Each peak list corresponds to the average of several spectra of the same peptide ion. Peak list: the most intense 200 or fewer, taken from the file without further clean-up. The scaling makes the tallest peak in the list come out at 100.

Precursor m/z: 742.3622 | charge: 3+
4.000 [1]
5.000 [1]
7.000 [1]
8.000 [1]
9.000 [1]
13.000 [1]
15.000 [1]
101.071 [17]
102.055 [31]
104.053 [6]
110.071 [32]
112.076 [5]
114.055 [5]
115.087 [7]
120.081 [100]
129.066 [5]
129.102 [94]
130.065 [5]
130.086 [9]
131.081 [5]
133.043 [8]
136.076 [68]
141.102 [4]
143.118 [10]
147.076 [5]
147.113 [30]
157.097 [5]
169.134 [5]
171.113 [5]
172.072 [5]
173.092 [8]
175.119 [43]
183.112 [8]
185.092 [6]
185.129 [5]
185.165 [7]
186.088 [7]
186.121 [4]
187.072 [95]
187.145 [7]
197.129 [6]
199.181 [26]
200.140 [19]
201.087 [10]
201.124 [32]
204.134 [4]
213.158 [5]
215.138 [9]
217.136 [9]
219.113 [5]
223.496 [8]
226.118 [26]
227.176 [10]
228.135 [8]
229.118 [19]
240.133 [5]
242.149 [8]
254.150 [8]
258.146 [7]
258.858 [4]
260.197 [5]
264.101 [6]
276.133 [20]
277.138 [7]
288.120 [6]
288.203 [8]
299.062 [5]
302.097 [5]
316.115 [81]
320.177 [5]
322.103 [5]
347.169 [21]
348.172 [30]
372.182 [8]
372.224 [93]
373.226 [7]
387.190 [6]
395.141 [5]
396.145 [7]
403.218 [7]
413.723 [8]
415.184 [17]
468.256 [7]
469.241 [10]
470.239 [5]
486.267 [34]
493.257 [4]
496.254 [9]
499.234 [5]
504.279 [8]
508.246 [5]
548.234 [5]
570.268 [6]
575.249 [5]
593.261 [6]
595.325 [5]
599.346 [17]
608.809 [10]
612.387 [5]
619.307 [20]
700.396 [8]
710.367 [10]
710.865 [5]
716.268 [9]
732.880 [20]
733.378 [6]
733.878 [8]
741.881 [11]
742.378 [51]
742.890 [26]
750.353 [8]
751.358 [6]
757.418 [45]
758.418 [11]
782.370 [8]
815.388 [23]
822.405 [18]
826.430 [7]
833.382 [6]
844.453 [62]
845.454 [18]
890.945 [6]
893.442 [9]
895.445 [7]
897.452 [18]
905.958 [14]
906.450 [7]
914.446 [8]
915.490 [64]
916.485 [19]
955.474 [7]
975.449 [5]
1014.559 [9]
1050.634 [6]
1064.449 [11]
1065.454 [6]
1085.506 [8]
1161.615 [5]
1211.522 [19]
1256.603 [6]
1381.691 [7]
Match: DAEVDDAKYGFVASGTLNPQK
Conf.: very high, 99%
Alternative assignments: none in contention
Modifications: none; Intensity explained: 62%; Protein match: L-asparaginase 2 (ansB, P00805); Location: 303-323
Ion assignments: 147.11 (y1), 372.22 (y3), 486.27 (y4), 599.35 (y5), 700.40 (y6), 757.42 (y7), 844.45 (y8), 915.49 (y9), 1014.56 (y10), 1161.62 (y11), 1381.69 (y13), 905.96 (y17^2), 955.47 (y18^2), 187.07 (b2), 316.12 (b3), 415.18 (b4), 716.27 (b7), 1064.45 (b10), 1211.52 (b11), 129.10 (y1-H2O), 130.09 (y1-NH3), 258.15 (y2-NH3), 468.26 (y4-H2O), 469.24 (y4-NH3), 826.43 (y8-H2O), 413.72 (y8-H2O^2), 288.12 (a3), 387.19 (a4), 143.12 (internal VA-CO), 171.11 (internal VA), 173.09 (internal AE-CO), 187.15 (internal TL-CO), 197.13 (internal TL-H2O), 200.14 (internal AK), 201.09 (internal AE), 201.12 (internal EV-CO), 215.14 (internal TL), 226.12 (internal PQ), 228.14 (internal LN), 229.12 (internal EV), 302.10 (internal DDA), 496.25 (internal KYGF), 101.07 (Imm-Q), 102.06 (Imm-E), 120.08 (Imm-F), 136.08 (Imm-Y), 373.23 (y3 isotope), 470.24 (y4-NH3 isotope), 758.42 (y7 isotope), 845.45 (y8 isotope), 906.45 (y17^2 isotope), 916.49 (y9 isotope), 1065.45 (b10 isotope)

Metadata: The sample derives from Escherichia coli. The fragmentation method was HCD.